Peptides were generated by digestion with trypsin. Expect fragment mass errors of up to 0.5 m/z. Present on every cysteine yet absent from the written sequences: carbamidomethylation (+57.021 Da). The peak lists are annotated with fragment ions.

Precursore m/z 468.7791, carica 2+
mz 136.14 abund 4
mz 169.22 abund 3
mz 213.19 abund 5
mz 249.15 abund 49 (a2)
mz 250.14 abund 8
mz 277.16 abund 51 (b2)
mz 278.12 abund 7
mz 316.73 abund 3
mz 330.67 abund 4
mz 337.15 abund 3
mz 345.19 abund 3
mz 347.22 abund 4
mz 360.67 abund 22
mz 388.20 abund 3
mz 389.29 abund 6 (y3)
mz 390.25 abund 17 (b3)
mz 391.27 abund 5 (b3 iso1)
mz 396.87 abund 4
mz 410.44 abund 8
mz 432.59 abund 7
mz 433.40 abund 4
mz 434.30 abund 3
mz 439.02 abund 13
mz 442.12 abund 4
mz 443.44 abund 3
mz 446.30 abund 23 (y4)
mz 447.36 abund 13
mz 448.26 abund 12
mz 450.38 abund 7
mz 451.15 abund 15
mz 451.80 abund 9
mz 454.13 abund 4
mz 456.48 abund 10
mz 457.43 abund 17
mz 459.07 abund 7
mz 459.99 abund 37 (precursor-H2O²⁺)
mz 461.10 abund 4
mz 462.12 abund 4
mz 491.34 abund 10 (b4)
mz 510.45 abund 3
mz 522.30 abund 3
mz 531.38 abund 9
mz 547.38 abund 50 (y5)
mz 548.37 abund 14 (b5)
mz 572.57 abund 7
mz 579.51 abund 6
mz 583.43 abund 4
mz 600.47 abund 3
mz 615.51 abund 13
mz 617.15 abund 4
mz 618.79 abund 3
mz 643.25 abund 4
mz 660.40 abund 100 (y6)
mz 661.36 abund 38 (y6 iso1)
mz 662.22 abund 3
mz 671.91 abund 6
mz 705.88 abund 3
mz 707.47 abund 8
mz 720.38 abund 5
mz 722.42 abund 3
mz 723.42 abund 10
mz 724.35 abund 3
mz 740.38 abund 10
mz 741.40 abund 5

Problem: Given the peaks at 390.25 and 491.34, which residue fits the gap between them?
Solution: The difference is 101.09, which corresponds to threonine (T), residue mass 101.05.

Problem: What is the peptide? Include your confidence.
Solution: YLITGTLR - 95%

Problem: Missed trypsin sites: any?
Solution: Missed cleavages: none.

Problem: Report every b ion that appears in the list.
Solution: b2, b3, b4 and b5.

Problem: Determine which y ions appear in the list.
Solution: y3, y4, y5 and y6.

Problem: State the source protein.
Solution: Protein CLP1 homolog (CHLRE_03g194800v5, A0A2K3DYJ8), residues 420 to 427.